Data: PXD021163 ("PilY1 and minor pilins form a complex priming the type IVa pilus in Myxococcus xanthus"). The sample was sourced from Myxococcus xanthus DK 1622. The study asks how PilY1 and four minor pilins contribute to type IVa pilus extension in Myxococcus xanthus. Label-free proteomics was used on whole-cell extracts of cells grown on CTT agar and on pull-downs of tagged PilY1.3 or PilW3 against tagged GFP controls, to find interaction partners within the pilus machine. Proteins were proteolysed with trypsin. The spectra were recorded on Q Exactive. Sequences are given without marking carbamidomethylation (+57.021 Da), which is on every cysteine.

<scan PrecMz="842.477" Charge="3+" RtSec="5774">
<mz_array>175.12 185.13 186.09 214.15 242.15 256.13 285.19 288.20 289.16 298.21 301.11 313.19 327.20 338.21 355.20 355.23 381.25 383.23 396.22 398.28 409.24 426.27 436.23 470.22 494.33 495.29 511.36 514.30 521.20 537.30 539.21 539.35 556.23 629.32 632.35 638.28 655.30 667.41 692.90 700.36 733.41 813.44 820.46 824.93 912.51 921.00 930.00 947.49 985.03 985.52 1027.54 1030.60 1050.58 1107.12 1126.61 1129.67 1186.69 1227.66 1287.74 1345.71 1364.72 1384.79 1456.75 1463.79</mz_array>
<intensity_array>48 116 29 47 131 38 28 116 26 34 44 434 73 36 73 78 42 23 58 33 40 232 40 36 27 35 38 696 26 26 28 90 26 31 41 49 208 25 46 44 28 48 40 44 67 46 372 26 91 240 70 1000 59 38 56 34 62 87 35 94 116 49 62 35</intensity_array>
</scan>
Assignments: [(175.12, "y1"), (288.20, "y2"), (514.30, "y4"), (629.32, "y5"), (700.36, "y6"), (813.44, "y7"), (912.51, "y8"), (1027.54, "y9"), (1126.61, "y10"), (1227.66, "y11"), (1364.72, "y12"), (1463.79, "y13"), (824.93, "y15++"), (930.00, "y17++"), (1050.58, "y19++"), (1107.12, "y20++"), (185.13, "b2"), (313.19, "b3"), (426.27, "b4"), (539.35, "b5"), (667.41, "b6"), (921.00, "y17-H2O++"), (985.03, "y18-H2O++"), (985.52, "y18-NH3++"), (409.24, "b4-NH3"), (285.19, "a3"), (398.28, "a4"), (511.36, "a5"), (214.15, "internal LQ-CO"), (242.15, "internal LQ"), (355.23, "internal LQL"), (396.22, "internal QPLG"), (495.29, "internal PLGQV"), (632.35, "internal PLGQVH")]
Sequences that fit:
1. ALQLLQPLGQVHTVDVLADPEIR (0.99)
Modified residues: none
Elemental formula: C113H189N31O34
Theoretical neutral mass: 2524.4013 Da
Intensity explained: 61%
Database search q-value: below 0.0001
Protein: Glutaredoxin (MXAN_2024, Q1DAS0)
Measured neutral mass: 2524.409 Da
Stretches of unproven order: A1-L2, P7-L8, G9-Q10, P20-E21
Further peaks fit a co-eluting peptide: ANDPTGVPISALIFGGR, 2+, precursor 842.96. Ions: b2 186.09, y3 289.16, b3 301.11, y4 436.23, b6 556.23, b7 655.30, y8 820.46, y10 1030.60, y11 1129.67, y12 1186.69, y13 1287.74, y14 1384.79